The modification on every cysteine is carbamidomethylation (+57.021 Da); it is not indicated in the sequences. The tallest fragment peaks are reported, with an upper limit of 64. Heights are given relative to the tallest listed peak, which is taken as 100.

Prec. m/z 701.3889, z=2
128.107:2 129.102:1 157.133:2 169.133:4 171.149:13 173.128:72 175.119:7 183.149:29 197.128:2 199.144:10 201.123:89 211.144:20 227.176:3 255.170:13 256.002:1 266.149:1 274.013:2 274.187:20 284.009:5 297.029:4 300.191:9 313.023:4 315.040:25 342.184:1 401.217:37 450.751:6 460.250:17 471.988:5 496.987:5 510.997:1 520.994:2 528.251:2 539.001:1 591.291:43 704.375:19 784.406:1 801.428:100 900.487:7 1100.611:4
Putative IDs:
1. [+42.0106]-MKSLVPLMGEVR (prob. 0.90)
Theoretical neutral mass: 1400.7520 Da | Intensity explained: 83% | Bond coverage: 8 of 11 | From protein: Guanidino acid hydrolase, mitochondrial (AGMAT, Q9BSE5) | Residues: 252-263 | Taxon: Homo sapiens | Measured neutral mass: 1400.763 Da | Order not fixed by the main ion series: M1-K2, S3-L4, G9-E10
Peak labels: y1 at 175.119, y2 at 274.187, y4 at 460.250, y5 at 591.291, y6 at 704.375, y7 at 801.428, y7++ at 401.217, y8 at 900.487, y8++ at 450.751, y10 at 1100.611, y7-NH3 at 784.406, internal VP-CO at 169.133, internal SL-CO at 173.128, internal PL-CO at 183.149, internal VP at 197.128, internal SL at 201.123, internal PL at 211.144, internal SLV at 300.191, internal PLM at 342.184, internal PLMGE at 528.251

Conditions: Sample origin: Homo sapiens. These are HCD spectra.